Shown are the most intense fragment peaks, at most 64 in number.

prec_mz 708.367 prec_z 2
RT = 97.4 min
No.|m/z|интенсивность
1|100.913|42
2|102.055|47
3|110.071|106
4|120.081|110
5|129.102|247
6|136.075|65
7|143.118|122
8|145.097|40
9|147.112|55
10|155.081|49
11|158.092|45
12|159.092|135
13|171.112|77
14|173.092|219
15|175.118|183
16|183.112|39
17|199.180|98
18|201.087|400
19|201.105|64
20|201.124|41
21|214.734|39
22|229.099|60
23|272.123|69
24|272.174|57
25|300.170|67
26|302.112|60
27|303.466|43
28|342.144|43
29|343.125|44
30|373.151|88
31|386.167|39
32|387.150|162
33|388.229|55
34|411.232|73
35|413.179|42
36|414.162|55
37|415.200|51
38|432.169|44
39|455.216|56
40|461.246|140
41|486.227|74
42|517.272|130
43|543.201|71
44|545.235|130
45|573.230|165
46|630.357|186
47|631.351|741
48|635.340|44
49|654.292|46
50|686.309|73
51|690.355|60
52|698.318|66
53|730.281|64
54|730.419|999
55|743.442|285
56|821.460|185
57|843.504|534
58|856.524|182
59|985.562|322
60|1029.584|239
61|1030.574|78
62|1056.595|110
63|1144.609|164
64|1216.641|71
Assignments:
102.055	imm E
143.118	int(GI-CO)
158.092	y1-NH3
159.092	imm W
171.112	int(GI)
173.092	a2
175.118	y1
201.087	b2
272.123	b3
272.174	int(WI-CO)
300.170	int(WI)
302.112	int(DW)
373.151	int(ADW)
387.150	b4
415.200	int(DWI)
461.246	y4
545.235	a5
573.230	b5
631.351	y6
686.309	b6
730.419	y7
843.504	y8
1029.584	y9
1144.609	y10
Proposed peptide: AEADWIVGINATR
Probability correct: 99%
Elemental formula: C62H98N18O20 | Share of listed intensity explained: 58% | Bond coverage: 8 of 12 | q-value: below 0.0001 | Protein match: DNA topoisomerase 3 (topB, A0ABM5M4I6) | Protein's organism: Bacillus atrophaeus | Neutral mass: 1414.719 Da
Further peaks fit a co-eluting peptide: GSDTAEILLENVR/2 at m/z 708.87, with y3 388.229, b5 432.169, y4 517.272, y5 630.357, y6 743.442, y7 856.524, y8 985.562

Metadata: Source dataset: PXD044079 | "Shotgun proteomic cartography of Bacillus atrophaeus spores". The origin of the sample is Bacillus atrophaeus ATCC 9372. The digestion used trypsin. Measured on Q Exactive HF.